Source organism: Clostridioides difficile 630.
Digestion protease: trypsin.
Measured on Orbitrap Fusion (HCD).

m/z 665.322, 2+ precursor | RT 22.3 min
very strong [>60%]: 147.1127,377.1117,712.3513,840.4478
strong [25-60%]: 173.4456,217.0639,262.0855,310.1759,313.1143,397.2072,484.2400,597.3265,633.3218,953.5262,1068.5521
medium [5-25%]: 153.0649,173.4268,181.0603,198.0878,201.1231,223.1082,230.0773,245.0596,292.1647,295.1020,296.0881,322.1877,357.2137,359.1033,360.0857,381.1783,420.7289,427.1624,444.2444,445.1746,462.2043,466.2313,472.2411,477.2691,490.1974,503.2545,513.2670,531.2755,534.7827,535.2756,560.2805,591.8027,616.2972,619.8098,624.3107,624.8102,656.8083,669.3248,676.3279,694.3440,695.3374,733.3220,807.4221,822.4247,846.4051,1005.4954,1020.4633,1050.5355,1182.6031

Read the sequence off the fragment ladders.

The uncharged mass of the precursor at m/z 665.322 (2+) is 1328.629 Da.

y series (read from the C-terminus; start 19.018, water plus a proton):
y1 147.1127: +128.0949 = K
y2 310.1759: +163.0632 = Y
y3 397.2072: +87.0313 = S
y4 484.2400: +87.0328 = S
y5 597.3265: +113.0865 = L/I
y6 712.3513: +115.0248 = D
y7 840.4478: +128.0965 = K
y8 953.5262: +113.0784 = L/I
y9 1068.5521: +115.0259 = D
y10 1182.6031: +114.0510 = N
From the last y ion up to MH+: 147.03 = M(+15.99)

b series, reading in from the N-terminus, initial value a proton (1.007):
b2 262.0855: +261.0782 = a gap that may be M(+15.99) + N (this step gives no order)
b3 377.1117: +115.0262 = D
b4 490.1974: +113.0857 = L/I
b6 733.3220: +243.1246 = a gap that may be D + K, or R + S (this step gives no order)
b7 846.4051: +113.0831 = L/I
b9 1020.4633: +174.0582 = a gap that may be A + C, or S + S (this step gives no order)
MH+ - H2O - last b ion: 291.16 = a gap that may be K + Y (this step gives no order)

This spectrum was matched to M(ox)NDIKDLSSYK, which has a computed mass of 1328.628 Da. Telling L from I takes more than these masses.

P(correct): 0.99
Peak labels: 840.45 (y_7), 377.11 (b_3), 712.35 (y_6), 147.11 (y_1), 310.18 (y_2), 484.24 (y_4), 633.32 (prec-CH4SO^2), 597.33 (y_5), 262.09 (b_2), 313.11 (b_3-CH4SO), 953.53 (y_8), 397.21 (y_3), 1068.55 (y_9), 198.09 (b_2-CH4SO), 462.20 (a_4), 694.34 (y_6-H2O), 591.80 (y_10^2), 822.42 (y_7-H2O), 490.20 (b_4), 733.32 (b_6), 534.78 (y_9^2), 1182.60 (y_10), 292.16 (y_2-H2O), 201.12 (internal LS), 360.09 (b_3-NH3), 846.41 (b_7), 359.10 (b_3-H2O), 245.06 (b_2-NH3), 477.27 (y_8^2), 420.73 (y_7^2), 230.08 (internal ND), 1020.46 (b_9), 669.32 (b_6-CH4SO), 444.24 (internal KDLS), 357.21 (internal DIK), 1050.54 (y_9-H2O), 656.81 (prec-NH3^2), 466.23 (y_4-H2O), 472.24 (internal DIKD)